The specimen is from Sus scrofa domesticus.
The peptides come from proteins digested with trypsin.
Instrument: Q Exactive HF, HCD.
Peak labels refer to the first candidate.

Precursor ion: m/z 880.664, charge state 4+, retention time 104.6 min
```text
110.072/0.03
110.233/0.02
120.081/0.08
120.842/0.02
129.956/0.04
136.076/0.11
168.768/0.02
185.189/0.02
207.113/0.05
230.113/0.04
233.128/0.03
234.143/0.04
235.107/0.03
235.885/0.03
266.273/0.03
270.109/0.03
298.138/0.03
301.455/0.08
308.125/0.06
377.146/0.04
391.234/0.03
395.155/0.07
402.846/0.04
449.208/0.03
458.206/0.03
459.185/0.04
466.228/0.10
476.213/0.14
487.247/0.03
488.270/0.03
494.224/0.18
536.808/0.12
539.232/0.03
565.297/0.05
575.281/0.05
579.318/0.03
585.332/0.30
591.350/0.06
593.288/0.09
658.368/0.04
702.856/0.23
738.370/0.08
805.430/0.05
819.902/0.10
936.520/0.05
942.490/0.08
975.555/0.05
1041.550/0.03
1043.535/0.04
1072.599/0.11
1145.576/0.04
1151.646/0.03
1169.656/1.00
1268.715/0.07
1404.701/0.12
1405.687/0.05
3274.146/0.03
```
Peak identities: 110.072 (imm. H), 120.081 (imm. F), 136.076 (imm. Y), 207.113 (a2), 235.107 (b2), 658.368 (y5), 702.856 (y11++), 738.370 (y12++), 805.430 (y6), 819.902 (y13++), 942.490 (y7), 1043.535 (y8), 1404.701 (y11)
Call: AYTQEGITQGTEETGDTVYAPYTTHFQLQNR
Assignment confidence: 0.90
Lower-ranked matches: -
Formula: C153H227N41O55
Calculated mass: 3518.6226 Da
Apparently also in the isolation window: VSSGYVPPPVSTPFISK, charge 2, m/z 881.48; its peaks: 234.143 (y2), 494.224 (b5), 591.350 (y5), 593.288 (b6), 975.555 (y9), 1072.599 (y10), 1169.656 (y11), 1268.715 (y12)